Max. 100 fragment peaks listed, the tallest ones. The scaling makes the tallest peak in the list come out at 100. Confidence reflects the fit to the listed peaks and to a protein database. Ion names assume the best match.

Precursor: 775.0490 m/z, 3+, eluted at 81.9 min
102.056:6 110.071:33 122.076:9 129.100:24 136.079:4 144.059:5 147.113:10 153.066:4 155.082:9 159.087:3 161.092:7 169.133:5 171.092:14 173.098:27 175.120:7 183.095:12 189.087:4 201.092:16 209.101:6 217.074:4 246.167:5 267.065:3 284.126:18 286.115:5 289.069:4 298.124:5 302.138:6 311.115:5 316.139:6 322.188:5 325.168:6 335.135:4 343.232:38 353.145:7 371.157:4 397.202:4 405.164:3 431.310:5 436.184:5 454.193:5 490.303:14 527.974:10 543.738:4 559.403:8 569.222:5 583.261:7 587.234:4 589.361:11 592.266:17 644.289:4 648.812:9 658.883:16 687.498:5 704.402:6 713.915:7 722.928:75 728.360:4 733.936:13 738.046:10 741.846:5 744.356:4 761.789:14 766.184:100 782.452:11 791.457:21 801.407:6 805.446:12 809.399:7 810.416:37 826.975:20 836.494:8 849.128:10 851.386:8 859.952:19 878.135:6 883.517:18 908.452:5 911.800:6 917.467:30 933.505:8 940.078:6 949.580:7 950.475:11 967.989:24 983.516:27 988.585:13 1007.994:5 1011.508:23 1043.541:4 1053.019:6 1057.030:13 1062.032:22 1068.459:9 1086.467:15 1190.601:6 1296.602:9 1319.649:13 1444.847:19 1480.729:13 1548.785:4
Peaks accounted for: a1 102.056, y1 147.113, b3-H2O 284.126, b3 302.138, y3 343.232, b4-H2O 371.157, internal TSTD 405.164, y4 490.303, b6-H2O 587.234, y6 704.402, y14-H2O 2+ 801.407, y7 805.446, y14 2+ 810.416, y15 2+ 859.952, y16-H2O 2+ 908.452, y16 2+ 917.467, y8 933.505, y17 2+ 967.989, y18 2+ 1011.508, y9-H2O 1043.541, y19-H2O 2+ 1053.019, y19 2+ 1062.032, y10 1190.601, y11 1319.649, y13 1548.785
What it could be:
#1 EATSTDVATKEEQQTDVFPVK: almost certain, 99%
Modified residues: none
Chemical formula: C99H159N25O39
Monoisotopic mass: 2322.1227 Da
Precursor error: +1.1 ppm
Intensity explained: 28%
Bond coverage: 15 of 20

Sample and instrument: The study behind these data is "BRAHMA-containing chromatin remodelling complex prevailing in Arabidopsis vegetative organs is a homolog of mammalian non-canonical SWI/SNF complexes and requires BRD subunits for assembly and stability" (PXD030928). In terms of species, the sample is from Arabidopsis thaliana. Sample details: strain: Col-0; extract: GFP-Trap immunoprecipitate, on-bead tryptic digest. Proteins were subjected to digestion with trypsin. Tandem mass spectra were obtained on Orbitrap Exploris 480.